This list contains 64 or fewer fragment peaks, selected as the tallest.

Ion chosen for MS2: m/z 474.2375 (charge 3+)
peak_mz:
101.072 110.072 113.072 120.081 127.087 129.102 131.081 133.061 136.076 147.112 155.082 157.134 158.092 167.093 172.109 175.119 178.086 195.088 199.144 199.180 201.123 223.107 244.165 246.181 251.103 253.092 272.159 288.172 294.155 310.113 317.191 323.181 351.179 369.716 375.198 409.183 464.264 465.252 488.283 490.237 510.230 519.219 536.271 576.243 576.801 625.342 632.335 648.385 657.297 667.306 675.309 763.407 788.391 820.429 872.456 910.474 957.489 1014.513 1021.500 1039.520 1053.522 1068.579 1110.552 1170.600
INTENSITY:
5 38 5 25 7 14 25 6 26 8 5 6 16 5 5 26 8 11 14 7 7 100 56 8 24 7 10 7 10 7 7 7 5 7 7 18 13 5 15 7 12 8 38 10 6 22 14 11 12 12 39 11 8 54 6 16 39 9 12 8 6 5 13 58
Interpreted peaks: 175.119 [y1 +R] | 317.191 [y3 +AA] | 464.264 [y4 +F] | 648.385 [y6 +AL] | 763.407 [y7 +D] | 820.429 [y8 +G] | 957.489 [y9 +H] | 1014.513 [y10 +G] | 536.271 [y11^2 +G] | 1170.600 [y12 +V] | 251.103 [b2 +SY] | 158.092 [y1-NH3] | 1053.522 [y11-H2O] | 576.801 [y12-H2O^2] | 223.107 [a2] | 167.093 [int. GH-CO] | 195.088 [int. GH] | 310.113 [int. HGD] | 351.179 [int. VGGH] | 110.072 [H immonium] | 120.081 [F immonium] | 136.076 [Y immonium]
Likeliest peptide: SYVGGHGDALFAAR - almost certain, 99%
Mods: none
Matched intensity: 53%
Bond coverage: 10 of 13
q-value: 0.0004
Protein: Aromatic-amino-acid aminotransferase (phhC, P43336)

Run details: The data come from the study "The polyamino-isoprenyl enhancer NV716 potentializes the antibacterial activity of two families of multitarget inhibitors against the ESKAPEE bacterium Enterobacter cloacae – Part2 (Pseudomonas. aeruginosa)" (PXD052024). Material from Pseudomonas aeruginosa BWHPSA046 was analysed. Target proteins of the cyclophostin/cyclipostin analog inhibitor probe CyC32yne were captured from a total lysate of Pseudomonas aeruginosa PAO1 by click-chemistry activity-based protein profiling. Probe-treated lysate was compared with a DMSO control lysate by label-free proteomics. Sample details: strain: PAO1; material: total cell lysate; extract: streptavidin enrichment of desthiobiotin-clicked proteins. Protein digestion was performed with trypsin. Instrument: Q Exactive Plus. Charge deconvolution was applied to those fragments whose charge was readable.